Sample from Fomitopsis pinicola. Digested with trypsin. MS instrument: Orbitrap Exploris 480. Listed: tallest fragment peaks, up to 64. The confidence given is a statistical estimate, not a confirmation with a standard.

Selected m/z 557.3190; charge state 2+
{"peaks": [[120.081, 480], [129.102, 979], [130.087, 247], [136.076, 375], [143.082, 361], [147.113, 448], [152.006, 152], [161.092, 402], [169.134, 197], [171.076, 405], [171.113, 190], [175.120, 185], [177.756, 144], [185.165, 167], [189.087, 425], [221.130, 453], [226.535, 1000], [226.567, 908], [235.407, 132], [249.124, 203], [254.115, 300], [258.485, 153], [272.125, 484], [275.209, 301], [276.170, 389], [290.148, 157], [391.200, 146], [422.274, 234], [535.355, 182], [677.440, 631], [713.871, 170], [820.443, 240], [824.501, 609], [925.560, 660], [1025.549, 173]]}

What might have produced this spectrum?
* STTFAAIFKK	99%

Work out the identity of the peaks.
y1 (147.113); y2 (275.209); y3 (422.274); y4 (535.355); y6 (677.440); y7 (824.501); y8 (925.560); b2 (189.087); y1-18 (129.102); y1-17 (130.087); b2-18 (171.076); b3-18 (272.125); a2 (161.092); internal-AA (143.082); internal-TF-28 (221.130); internal-TF (249.124); internal-FK (276.170); internal-FAA (290.148); internal-TFAA (391.200); immonium F (120.081)

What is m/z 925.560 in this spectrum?
m/z 925.560 is labelled y8, which refers to the last 8 residues (TFAAIFKK), charge 1+.

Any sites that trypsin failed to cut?
No cut occurred after K9, so the count is 1.